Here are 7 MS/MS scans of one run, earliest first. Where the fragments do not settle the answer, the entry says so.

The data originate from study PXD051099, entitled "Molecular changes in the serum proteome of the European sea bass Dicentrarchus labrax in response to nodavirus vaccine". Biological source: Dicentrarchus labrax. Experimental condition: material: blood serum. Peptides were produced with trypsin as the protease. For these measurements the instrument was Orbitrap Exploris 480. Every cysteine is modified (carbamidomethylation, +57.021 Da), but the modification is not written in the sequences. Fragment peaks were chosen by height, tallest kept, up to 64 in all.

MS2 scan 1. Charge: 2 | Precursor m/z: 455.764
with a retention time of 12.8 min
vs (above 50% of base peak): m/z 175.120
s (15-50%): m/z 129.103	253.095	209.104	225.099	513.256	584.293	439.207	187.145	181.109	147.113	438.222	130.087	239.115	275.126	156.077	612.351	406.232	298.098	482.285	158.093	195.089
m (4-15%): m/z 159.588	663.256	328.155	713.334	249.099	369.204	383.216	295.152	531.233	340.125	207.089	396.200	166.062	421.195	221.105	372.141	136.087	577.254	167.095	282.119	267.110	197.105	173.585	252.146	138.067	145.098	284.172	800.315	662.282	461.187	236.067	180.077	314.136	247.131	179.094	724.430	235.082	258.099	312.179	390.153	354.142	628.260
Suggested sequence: VSNKVHAR, probability 75% or anything else, probability 25%
Fragment ions: 158.093 y(1)-NH3, 175.120 y(1), 383.216 y(3), 406.232 y(7)++, 482.285 y(4), 724.430 y(6)

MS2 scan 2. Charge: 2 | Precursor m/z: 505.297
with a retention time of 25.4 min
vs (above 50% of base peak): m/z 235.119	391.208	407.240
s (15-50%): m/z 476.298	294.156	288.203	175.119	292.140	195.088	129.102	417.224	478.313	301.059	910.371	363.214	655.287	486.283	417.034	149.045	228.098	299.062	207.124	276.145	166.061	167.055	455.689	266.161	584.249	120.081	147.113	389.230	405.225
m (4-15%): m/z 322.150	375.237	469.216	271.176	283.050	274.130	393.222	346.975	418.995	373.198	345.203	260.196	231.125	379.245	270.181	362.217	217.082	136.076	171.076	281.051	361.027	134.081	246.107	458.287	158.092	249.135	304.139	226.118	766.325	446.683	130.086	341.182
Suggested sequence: not identified

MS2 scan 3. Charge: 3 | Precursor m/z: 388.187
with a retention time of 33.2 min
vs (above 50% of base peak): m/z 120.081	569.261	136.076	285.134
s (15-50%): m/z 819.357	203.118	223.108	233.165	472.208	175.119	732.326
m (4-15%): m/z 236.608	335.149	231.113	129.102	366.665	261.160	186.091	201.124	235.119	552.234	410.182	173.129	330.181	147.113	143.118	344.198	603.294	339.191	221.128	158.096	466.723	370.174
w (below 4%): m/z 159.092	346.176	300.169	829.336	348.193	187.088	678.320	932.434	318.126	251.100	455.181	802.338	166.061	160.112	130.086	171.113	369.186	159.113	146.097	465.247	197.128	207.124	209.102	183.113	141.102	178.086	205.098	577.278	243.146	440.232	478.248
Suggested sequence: unknown

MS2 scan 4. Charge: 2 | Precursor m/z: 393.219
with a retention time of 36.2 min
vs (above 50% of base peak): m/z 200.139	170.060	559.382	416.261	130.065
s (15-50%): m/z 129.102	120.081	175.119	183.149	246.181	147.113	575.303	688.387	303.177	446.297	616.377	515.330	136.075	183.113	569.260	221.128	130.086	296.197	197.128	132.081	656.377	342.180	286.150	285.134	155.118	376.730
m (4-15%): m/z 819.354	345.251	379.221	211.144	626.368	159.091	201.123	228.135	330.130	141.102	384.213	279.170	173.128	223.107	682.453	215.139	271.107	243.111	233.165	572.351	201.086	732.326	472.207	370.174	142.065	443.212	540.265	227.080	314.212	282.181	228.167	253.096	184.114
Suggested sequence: unidentified

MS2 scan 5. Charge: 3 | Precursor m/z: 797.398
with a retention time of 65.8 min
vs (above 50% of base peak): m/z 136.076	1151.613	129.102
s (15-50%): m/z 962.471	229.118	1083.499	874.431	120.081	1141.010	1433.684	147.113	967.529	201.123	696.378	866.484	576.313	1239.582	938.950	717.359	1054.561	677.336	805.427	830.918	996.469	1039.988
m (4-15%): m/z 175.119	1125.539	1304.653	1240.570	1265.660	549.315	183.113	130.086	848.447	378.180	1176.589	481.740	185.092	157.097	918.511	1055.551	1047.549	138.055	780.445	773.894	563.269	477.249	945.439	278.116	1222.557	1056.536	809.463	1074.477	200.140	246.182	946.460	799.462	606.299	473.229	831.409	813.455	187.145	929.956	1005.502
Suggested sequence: unidentified

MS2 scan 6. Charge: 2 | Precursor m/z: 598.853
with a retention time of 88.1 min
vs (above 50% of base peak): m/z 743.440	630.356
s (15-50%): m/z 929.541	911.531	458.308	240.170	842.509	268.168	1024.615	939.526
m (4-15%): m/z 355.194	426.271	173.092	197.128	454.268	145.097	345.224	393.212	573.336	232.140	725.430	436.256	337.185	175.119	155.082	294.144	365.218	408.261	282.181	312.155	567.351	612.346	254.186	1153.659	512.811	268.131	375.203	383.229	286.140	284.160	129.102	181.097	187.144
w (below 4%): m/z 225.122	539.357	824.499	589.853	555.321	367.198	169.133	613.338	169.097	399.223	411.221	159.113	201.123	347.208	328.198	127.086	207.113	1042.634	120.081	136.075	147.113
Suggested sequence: no confident match

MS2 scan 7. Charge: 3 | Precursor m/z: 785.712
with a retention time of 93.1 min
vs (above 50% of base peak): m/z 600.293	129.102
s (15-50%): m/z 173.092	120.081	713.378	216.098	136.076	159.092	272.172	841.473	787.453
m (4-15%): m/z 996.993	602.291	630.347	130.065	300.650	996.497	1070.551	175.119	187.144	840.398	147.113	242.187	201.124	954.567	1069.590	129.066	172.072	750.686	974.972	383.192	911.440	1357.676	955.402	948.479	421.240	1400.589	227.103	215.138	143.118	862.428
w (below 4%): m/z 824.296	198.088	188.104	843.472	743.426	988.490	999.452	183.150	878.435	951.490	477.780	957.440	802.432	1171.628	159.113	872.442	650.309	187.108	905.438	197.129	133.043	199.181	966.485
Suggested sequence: no peptide assigned